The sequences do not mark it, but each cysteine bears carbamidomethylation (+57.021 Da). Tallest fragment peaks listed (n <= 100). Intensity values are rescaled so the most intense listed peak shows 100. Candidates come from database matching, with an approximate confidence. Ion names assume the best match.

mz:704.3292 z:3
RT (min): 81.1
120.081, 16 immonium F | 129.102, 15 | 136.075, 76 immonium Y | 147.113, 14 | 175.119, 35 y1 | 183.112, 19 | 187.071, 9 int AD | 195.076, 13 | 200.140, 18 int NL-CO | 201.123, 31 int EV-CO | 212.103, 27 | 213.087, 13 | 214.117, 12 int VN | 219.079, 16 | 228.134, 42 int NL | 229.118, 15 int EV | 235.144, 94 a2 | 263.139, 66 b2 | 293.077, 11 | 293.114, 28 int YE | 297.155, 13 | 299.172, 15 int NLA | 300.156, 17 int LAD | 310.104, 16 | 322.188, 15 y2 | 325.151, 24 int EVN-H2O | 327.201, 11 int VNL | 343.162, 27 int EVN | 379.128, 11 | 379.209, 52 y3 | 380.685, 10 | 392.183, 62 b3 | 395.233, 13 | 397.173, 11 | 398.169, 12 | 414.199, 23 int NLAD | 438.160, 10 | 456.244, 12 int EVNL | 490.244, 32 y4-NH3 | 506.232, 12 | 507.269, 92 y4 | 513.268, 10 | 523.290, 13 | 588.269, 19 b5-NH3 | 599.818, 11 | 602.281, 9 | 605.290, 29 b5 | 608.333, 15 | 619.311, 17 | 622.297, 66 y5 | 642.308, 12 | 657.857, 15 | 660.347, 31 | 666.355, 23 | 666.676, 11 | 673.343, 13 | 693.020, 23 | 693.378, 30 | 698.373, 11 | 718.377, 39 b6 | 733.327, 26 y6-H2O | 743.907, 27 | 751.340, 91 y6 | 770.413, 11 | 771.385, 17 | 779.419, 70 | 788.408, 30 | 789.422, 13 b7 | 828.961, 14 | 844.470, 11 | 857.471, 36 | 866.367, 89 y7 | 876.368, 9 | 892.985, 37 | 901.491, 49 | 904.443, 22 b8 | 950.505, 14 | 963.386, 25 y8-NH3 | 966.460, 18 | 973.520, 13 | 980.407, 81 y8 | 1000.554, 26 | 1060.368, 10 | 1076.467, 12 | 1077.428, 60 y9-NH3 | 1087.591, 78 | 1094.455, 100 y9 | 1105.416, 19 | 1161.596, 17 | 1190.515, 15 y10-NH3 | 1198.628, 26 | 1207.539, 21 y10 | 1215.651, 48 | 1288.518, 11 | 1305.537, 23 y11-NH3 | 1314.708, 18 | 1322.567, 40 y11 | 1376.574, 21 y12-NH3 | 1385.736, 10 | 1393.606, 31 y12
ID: VYEVNLADLNNDEDQGFR
Assignment confidence: 99%
Modified residues: none
Formula: C90H135N25O34
Theoretical neutral mass: 2109.9603 Da
Bond coverage: 15 of 17
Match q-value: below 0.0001
Species: Toxoplasma gondii
Observed mass: 2109.966 Da
Further peaks fit a co-eluting peptide: NPDAGVATAVQSVIQHQTFK/3 at m/z 704.37, with 147.113 (y1), 212.103 (b2), 395.233 (y3), 398.169 (b4), 523.290 (y4), 660.347 (y5), 788.408 (y6), 901.491 (y7), 1000.554 (y8), 1087.591 (y9), 1215.651 (y10)

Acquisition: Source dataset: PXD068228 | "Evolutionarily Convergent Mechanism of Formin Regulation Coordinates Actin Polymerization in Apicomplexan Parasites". Biological source: Toxoplasma gondii ME49. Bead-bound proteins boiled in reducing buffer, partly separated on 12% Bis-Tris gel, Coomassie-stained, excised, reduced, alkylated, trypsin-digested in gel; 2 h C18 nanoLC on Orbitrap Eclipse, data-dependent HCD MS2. Experimental condition: strain: ME49; extract: in-gel tryptic digest. Peptides were produced with trypsin as the protease. The instrument used was Orbitrap Eclipse.